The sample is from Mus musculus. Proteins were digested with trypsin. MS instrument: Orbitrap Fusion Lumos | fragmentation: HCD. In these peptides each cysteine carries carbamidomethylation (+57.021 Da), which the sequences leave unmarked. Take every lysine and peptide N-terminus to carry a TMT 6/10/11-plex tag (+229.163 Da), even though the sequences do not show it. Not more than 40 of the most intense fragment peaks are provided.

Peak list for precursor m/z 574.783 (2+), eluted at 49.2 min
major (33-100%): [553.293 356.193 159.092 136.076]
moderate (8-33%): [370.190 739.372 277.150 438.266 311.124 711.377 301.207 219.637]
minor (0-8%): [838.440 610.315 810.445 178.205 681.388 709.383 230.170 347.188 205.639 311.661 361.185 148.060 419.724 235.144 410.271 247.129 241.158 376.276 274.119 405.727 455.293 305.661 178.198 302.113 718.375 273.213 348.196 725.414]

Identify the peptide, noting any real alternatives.
1. AHDWVYE - 0.99

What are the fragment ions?
imm. Y at 136.076, y_1 at 148.060, imm. W at 159.092, cleaved tag at 230.170, a_1 at 273.213, internal-DW-CO at 274.119, b_1 at 301.207, internal-DW at 302.113, y_2 at 311.124, b_4-H2O^2 at 361.185, b_4^2 at 370.190, a_2 at 410.271, b_5^2 at 419.724, b_2 at 438.266, b_3 at 553.293, a_4 at 711.377, b_4 at 739.372, a_5 at 810.445, b_5 at 838.440